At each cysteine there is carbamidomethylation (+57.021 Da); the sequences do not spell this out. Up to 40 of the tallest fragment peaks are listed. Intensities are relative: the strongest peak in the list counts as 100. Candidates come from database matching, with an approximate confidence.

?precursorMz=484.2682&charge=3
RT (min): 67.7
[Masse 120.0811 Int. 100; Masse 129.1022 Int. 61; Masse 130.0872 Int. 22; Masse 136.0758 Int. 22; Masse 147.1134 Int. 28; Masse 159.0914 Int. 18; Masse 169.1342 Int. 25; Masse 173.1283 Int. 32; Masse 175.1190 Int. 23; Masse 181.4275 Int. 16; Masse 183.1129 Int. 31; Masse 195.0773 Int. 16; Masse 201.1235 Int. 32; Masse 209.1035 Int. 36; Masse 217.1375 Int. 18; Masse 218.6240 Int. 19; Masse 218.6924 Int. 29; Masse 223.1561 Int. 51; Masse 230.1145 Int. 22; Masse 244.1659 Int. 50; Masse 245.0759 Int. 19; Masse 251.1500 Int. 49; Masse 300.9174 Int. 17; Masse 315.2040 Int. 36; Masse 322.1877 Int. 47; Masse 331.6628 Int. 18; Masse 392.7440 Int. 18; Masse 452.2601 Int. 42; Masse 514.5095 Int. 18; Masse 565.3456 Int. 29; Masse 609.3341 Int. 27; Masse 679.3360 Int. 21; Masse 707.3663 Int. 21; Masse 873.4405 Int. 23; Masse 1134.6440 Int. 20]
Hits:
- LSTQVDEILHAPK - confident, 99%
Mods: none; Chemical formula: C64H107N17O21; Error: +0.0 ppm; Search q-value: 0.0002; From protein: Type VI secretion system contractile sheath large subunit (PMI0748, B4ET60); Position in protein: 83-95; Observed mass: 1449.783 Da
Matched peaks: {"y(1)-H2O+": 129.1022, "y(1)-NH3+": 130.0872, "y(1)+": 147.1134, "a(2)+": 173.1283, "b(2)-H2O+": 183.1129, "b(2)+": 201.1235, "y(2)+": 244.1659, "y(3)+": 315.2040, "int(LHA)": 322.1877, "y(4)+": 452.2601, "y(5)+": 565.3456}

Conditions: Species in the dataset: Candida albicans and Proteus mirabilis HI4320. Sample details: strain: HI4320; medium: KBM cell culture medium; treatment: none (unconditioned medium); time: 5 h. The enzyme used for digestion was trypsin. The mass spectrometer used for acquisition was Q Exactive HF.